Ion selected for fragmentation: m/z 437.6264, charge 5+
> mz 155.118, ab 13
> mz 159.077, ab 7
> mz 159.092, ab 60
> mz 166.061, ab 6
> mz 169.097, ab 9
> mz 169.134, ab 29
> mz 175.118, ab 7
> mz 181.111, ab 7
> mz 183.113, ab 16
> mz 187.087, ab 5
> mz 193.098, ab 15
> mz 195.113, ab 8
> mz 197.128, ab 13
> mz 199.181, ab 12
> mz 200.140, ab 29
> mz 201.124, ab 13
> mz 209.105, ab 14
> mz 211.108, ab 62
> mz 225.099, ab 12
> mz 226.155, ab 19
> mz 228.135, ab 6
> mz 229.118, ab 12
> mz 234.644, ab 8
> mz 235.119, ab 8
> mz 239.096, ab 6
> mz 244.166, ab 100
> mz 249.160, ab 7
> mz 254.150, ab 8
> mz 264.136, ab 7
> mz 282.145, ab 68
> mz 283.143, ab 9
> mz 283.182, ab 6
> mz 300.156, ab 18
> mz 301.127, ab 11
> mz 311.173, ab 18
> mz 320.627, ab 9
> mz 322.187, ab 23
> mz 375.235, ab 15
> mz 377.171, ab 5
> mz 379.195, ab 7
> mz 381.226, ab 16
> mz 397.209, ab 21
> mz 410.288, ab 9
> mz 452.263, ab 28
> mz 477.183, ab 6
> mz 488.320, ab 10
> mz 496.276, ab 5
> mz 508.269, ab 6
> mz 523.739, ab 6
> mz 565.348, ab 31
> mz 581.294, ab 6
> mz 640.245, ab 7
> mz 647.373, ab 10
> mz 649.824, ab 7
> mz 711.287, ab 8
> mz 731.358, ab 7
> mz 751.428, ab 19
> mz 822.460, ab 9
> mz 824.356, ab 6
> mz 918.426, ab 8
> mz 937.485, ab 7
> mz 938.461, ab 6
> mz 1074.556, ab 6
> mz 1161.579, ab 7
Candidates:
#1 (ac)-VSAPVNLYHSHDAWLAHPK, 90%
Elemental formula: C101H146N28O27
Calculated mass: 2183.0912 Da
Mass error: +2.0 ppm
Matched intensity: 75%
Bonds covered: 15 of 18
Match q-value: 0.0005
From protein: Egg-specific protein (693022, Q17219)
Residues: 490-508
Organism: Bombyx mori
Neutral mass: 2183.096 Da
Order not fixed by the main ion series: V1-S2, N6-L7, P18-K19
Explained peaks:
> mz 155.118, ab 13, id unassigned
> mz 159.077, ab 7, id int. SA
> mz 159.092, ab 60, id imm. W
> mz 166.061, ab 6, id unassigned
> mz 169.097, ab 9, id int. AP
> mz 169.134, ab 29, id int. PV-CO
> mz 175.118, ab 7, id unassigned
> mz 181.111, ab 7, id unassigned
> mz 183.113, ab 16, id unassigned
> mz 187.087, ab 5, id unassigned
> mz 193.098, ab 15, id unassigned
> mz 195.113, ab 8, id unassigned
> mz 197.128, ab 13, id int. PV
> mz 199.181, ab 12, id unassigned
> mz 200.140, ab 29, id int. NL-CO
> mz 201.124, ab 13, id a2
> mz 209.105, ab 14, id int. AH
> mz 211.108, ab 62, id b2-H2O
> mz 225.099, ab 12, id int. HS
> mz 226.155, ab 19, id y2-H2O
> mz 228.135, ab 6, id int. NL
> mz 229.118, ab 12, id b2
> mz 234.644, ab 8, id unassigned
> mz 235.119, ab 8, id int. HP
> mz 239.096, ab 6, id unassigned
> mz 244.166, ab 100, id y2
> mz 249.160, ab 7, id unassigned
> mz 254.150, ab 8, id unassigned
> mz 264.136, ab 7, id unassigned
> mz 282.145, ab 68, id b3-H2O
> mz 283.143, ab 9, id unassigned
> mz 283.182, ab 6, id unassigned
> mz 300.156, ab 18, id b3
> mz 301.127, ab 11, id int. YH
> mz 311.173, ab 18, id int. PVN
> mz 320.627, ab 9, id unassigned
> mz 322.187, ab 23, id int. LAH
> mz 375.235, ab 15, id unassigned
> mz 377.171, ab 5, id unassigned
> mz 379.195, ab 7, id b4-H2O
> mz 381.226, ab 16, id y3
> mz 397.209, ab 21, id b4
> mz 410.288, ab 9, id unassigned
> mz 452.263, ab 28, id y4
> mz 477.183, ab 6, id int. HSHD
> mz 488.320, ab 10, id unassigned
> mz 496.276, ab 5, id b5
> mz 508.269, ab 6, id int. WLAH
> mz 523.739, ab 6, id unassigned
> mz 565.348, ab 31, id y5
> mz 581.294, ab 6, id y10^2
> mz 640.245, ab 7, id unassigned
> mz 647.373, ab 10, id unassigned
> mz 649.824, ab 7, id y11^2
> mz 711.287, ab 8, id unassigned
> mz 731.358, ab 7, id y12^2
> mz 751.428, ab 19, id y6
> mz 822.460, ab 9, id y7
> mz 824.356, ab 6, id unassigned
> mz 918.426, ab 8, id unassigned
> mz 937.485, ab 7, id y8
> mz 938.461, ab 6, id unassigned
> mz 1074.556, ab 6, id y9
> mz 1161.579, ab 7, id y10

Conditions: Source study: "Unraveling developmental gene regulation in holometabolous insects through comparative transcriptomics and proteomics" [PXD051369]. Sample from Bombyx mori. Recorded for this sample: material: whole animal; time: egg, freshly laid (white); stage: egg. Digest: trypsin. The spectra come from Orbitrap Exploris 480, and fragmentation was by HCD.